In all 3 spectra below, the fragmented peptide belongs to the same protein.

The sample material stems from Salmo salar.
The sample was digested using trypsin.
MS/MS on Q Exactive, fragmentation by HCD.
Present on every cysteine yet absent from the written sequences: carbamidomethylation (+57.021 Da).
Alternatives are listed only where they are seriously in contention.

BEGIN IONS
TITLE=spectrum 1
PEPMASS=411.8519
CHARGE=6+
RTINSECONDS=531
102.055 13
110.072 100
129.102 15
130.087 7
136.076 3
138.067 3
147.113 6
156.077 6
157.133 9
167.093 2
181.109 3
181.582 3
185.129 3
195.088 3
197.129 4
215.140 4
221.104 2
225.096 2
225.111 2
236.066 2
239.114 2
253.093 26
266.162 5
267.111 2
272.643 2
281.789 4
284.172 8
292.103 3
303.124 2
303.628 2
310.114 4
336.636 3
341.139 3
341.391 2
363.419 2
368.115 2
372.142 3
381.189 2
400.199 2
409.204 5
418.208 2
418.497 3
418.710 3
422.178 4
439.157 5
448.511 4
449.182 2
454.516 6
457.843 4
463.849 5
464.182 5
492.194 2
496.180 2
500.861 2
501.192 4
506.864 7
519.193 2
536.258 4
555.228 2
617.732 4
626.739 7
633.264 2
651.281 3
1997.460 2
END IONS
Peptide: HDGEGHTHEHDHELALDHDHK
Reliability: 0.90
Alternatives: none
Identified fragments: 110.072 = immonium H, 253.093 = b2+, 129.102 = y1-H2O+, 102.055 = immonium E, 157.133 = int LA-CO, 284.172 = y2+, 506.864 = b13+++, 130.087 = y1-NH3+, 626.739 = b11++, 147.113 = y1+, 266.162 = y2-H2O+, 464.182 = b12+++ isotope, 409.204 = y7-H2O++, 463.849 = b12+++, 439.157 = b4+, 617.732 = b11-H2O++, 536.258 = y4+, 310.114 = b3+, 185.129 = int LA, 292.103 = b3-H2O+, 195.088 = int GH, 651.281 = y5+, 167.093 = int GH-CO, 221.104 = int HT-H2O, 496.180 = b5+, 381.189 = y3-H2O+, 267.111 = int HE, 418.208 = y7++, 239.114 = int HT, 225.096 = a2+, 519.193 = int HEHD

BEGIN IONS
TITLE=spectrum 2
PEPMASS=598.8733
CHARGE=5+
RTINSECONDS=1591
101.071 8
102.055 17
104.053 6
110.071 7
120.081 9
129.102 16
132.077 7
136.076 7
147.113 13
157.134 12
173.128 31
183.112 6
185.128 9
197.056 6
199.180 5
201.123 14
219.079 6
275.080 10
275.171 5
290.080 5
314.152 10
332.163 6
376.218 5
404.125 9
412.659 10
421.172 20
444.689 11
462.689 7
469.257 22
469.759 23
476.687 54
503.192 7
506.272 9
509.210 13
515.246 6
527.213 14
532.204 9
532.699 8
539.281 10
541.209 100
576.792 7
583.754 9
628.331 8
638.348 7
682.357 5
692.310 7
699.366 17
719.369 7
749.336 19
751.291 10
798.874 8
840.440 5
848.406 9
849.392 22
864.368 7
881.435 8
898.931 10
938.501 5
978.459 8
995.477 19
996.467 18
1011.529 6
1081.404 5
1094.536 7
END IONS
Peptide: GSHSHGM[+15.9949]GGQEIVTVNCEVFENENSKK
Reliability: 0.99
Alternatives: none
Identified fragments: 541.209 = b11++, 476.687 = b10++, 173.128 = int VT-CO, 849.392 = y14++, 995.477 = y8+, 749.336 = y12++, 102.055 = immonium E, 129.102 = y1-H2O+, 201.123 = int VT, 147.113 = y1+, 412.659 = b9++, 275.080 = int NC, 898.931 = y15++, 848.406 = y7+, 120.081 = immonium F, 532.204 = b11-H2O++, 404.125 = int NCE, 798.874 = y13++, 101.071 = immonium Q, 532.699 = b11-NH3++, 978.459 = y26+++, 692.310 = y11++, 719.369 = y6+, 110.071 = immonium H, 503.192 = int VNCE, 1094.536 = y9+, 104.053 = immonium M, 183.112 = int VT-H2O, 1081.404 = b11+, 290.080 = int CE
Probable second peptide in the scan: KEADAIAVDGGEVYTAGK [z=3] - 275.171 = y3+, 376.218 = y4+, 515.246 = b5+, 539.281 = y5+, 628.331 = b6+, 638.348 = y6+, 699.366 = b7+, 881.435 = y9+, 996.467 = y10+

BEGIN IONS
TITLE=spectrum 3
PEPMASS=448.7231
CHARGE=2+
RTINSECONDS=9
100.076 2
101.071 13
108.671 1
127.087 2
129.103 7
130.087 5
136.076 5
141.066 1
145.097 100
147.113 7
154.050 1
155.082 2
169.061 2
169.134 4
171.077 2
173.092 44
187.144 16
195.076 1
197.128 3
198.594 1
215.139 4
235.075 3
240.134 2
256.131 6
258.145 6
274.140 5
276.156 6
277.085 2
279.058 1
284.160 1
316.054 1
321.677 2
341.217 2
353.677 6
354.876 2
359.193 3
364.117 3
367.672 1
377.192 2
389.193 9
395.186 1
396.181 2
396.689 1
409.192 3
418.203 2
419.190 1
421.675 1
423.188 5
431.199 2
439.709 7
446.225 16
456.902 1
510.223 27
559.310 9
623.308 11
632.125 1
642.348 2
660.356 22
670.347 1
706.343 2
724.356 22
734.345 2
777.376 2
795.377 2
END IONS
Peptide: TATLSM[+15.9949]EK
Reliability: 0.99
Alternatives: none
Identified fragments: 145.097 = a2+, 173.092 = b2+, 510.223 = y4+, 724.356 = y6+, 660.356 = y6-CH4SO+, 187.144 = int TL-CO, 446.225 = y4-CH4SO+, 623.308 = y5+, 559.310 = y5-CH4SO+, 389.193 = y7-H2O++, 129.103 = y1-H2O+, 147.113 = y1+, 256.131 = b3-H2O+, 353.677 = y6-H2O++, 258.145 = y2-H2O+, 276.156 = y2+, 274.140 = b3+, 130.087 = y1-NH3+, 423.188 = y3+, 215.139 = int TL, 197.128 = int TL-H2O, 359.193 = y3-CH4SO+, 235.075 = int SM[+15.9949], 364.117 = int SM[+15.9949]E, 706.343 = y6-H2O+, 277.085 = int M[+15.9949]E, 155.082 = b2-H2O+, 777.376 = y7-H2O+

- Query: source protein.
  Fetuin B (fetub, A0A1S3KK24).

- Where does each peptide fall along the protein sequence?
  TATLSMEK (162-169), GSHSHGMGGQEIVTVNCEVFENENSKK (236-262), HDGEGHTHEHDHELALDHDHK (386-406).

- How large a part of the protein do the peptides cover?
  56 of 515 amino acid residues (11%).